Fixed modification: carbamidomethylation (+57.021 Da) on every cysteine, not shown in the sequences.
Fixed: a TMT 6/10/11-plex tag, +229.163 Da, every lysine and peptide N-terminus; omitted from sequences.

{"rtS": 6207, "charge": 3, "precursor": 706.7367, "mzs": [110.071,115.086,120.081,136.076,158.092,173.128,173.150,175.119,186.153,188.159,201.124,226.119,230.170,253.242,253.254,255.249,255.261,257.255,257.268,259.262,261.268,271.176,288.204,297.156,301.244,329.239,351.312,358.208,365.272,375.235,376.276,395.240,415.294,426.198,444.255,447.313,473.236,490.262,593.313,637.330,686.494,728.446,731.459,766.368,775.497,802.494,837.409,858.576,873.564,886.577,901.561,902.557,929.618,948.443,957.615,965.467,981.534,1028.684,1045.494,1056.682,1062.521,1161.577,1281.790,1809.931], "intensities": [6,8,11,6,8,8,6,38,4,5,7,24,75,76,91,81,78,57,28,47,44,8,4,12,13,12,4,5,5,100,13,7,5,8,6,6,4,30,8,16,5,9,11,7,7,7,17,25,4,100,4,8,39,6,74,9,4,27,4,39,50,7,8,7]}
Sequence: VKAEAVPQAEFN(+0.98)SLR
Chance of being right: 0.99
Other candidates: none found
Modified residues: deamidation on N12
Explained intensity: 52%
Cleavages seen: 13 of 14
Measured neutral mass: 2117.188 Da
Assignments:
mz,ion
120.081,immonium F
158.092,y1-NH3
175.119,y1
230.170,tag ion
271.176,y2-NH3
288.204,y2
297.156,internal PQA
301.244,a1
329.239,b1
358.208,y3-NH3
375.235,y3
426.198,internal PQAE
473.236,y4-NH3
490.262,y4
637.330,y5
686.494,b2
766.368,y6
837.409,y7
858.576,a4
886.577,b4
929.618,a5
948.443,y8-NH3
957.615,b5
965.467,y8
1028.684,a6
1045.494,y9-NH3
1056.682,b6
1062.521,y9
1281.790,b8

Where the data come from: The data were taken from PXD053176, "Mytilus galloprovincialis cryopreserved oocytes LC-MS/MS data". Species: Mytilus galloprovincialis. Sample conditions: material: oocytes; multiplexed conditions: seawater control, DMSO 1.5 M, ethylene glycol 1.5 M, each cryoprotectant with flash freezing or monitored slow freezing; fraction: 4. The protease here was trypsin. Mass spectrometer used: LTQ Orbitrap Elite.